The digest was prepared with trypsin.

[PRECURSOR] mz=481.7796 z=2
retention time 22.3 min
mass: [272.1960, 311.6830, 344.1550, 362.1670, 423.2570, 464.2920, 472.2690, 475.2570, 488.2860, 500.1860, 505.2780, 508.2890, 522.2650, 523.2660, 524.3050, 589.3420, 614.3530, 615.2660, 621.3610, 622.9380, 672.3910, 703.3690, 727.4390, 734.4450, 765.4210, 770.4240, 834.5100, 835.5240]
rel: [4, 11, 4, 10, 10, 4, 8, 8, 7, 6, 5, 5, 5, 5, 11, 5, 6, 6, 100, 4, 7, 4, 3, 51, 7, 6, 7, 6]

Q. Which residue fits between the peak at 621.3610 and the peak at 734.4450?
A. The residue mass of leucine or isoleucine (L/I) is 113.0841, which matches the gap of 113.0840.

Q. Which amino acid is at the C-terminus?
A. The residue is lysine (K).

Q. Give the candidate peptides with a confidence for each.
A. EVLPTYIK
Certainty: 99%

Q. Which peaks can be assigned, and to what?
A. y3 423.2570, y4 524.3050, y5 621.3610, y6 734.4450, b6 703.3690, internal LPTY 475.2570

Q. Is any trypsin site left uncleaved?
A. The peptide contains none.